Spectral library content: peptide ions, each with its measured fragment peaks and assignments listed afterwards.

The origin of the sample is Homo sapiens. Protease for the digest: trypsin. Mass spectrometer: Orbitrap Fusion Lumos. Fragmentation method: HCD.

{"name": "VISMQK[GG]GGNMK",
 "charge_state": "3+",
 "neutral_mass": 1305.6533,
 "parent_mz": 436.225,
 "ms2": [[129.102, 229, "y1-H2O"], [130.086, 101, "y1-NH3"], [136.076, 94], [141.102, 126], [143.081, 424], [147.113, 180, "y1"], [173.128, 44, "internal IS-CO"], [175.119, 108], [178.210, 78], [185.165, 1000, "a2"], [191.085, 439, "internal SM-CO"], [201.123, 63, "internal IS"], [213.160, 158, "b2"], [219.080, 142, "internal SM"], [229.093, 89, "internal GGN"], [260.107, 58, "internal MQ"], [272.136, 44], [278.153, 113, "y2"], [284.136, 80], [289.163, 113], [297.156, 43], [300.193, 51, "b3"], [346.181, 48], [347.138, 67, "internal SMQ"], [354.178, 54], [373.188, 96], [392.197, 40, "y3"], [401.699, 249], [408.271, 45], [429.716, 105], [430.211, 204, "y7-NH3^2"], [438.724, 52, "y7^2"], [449.218, 111, "y4"], [452.226, 379], [471.229, 40, "internal K[GG]GGN"], [486.726, 64], [490.737, 103], [504.241, 71, "y8^2"], [506.240, 720, "y5"], [519.248, 59], [547.762, 42, "y9^2"], [548.266, 46, "y9^2 M+1"], [565.310, 163], [589.276, 43, "internal SMQK[GG]"], [596.349, 71], [602.271, 44], [634.335, 47], [676.340, 64], [684.400, 49], [691.353, 96], [693.366, 77], [713.315, 51], [730.338, 54], [745.366, 57], [748.375, 377, "y6"], [802.386, 80], [842.385, 46], [858.422, 89], [859.409, 356, "y7-NH3"], [876.433, 169, "y7"], [935.492, 109], [980.463, 46], [1007.468, 84, "y8"], [1094.506, 81, "y9"]]}
How sure: 99%

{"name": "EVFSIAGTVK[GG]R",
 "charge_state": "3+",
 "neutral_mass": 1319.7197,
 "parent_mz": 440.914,
 "ms2": [[120.080, 560, "Imm-F"], [129.066, 33, "internal AG"], [129.102, 78], [136.075, 238], [141.102, 76], [144.962, 43], [147.113, 89], [156.102, 68], [165.100, 53], [173.128, 641], [175.118, 154, "y1"], [178.204, 142], [178.223, 413], [183.112, 258], [183.934, 43], [185.127, 55, "internal IA"], [201.123, 1000, "a2"], [201.144, 59], [207.112, 99], [208.739, 43], [211.107, 57, "b2-H2O"], [215.138, 45], [223.109, 65], [229.118, 133, "b2"], [271.140, 68], [298.144, 50], [329.193, 252], [389.252, 86], [417.259, 115, "y2"], [473.286, 57], [500.288, 54], [516.325, 164, "y3"], [517.317, 59], [554.163, 51], [579.286, 88], [609.305, 83], [617.375, 92, "y4"], [631.391, 98], [656.384, 86, "y5-H2O"], [657.383, 88], [660.582, 51], [674.394, 363, "y5"], [727.422, 147, "y6-H2O"], [745.432, 380, "y6"], [761.442, 67], [889.476, 72], [890.483, 99]]}
How sure: 99%

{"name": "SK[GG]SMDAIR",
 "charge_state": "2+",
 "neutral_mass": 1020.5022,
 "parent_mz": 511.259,
 "ms2": [[129.102, 75], [175.118, 85, "y1"], [178.216, 261], [182.474, 26], [229.956, 27], [243.145, 38], [271.139, 179], [273.157, 35], [330.177, 74, "b2"], [359.240, 119, "y3"], [375.298, 32], [418.502, 30], [439.229, 38], [454.234, 76], [467.743, 49, "y7^2"], [474.263, 78, "y4"], [482.749, 62], [483.303, 97], [502.253, 48, "precursor-H2O^2"], [605.307, 137, "y5"], [612.984, 31], [674.332, 50, "y6-H2O"], [675.313, 48, "y6-NH3"], [692.338, 1000, "y6"], [731.436, 32], [1019.701, 33]]}
How sure: 99%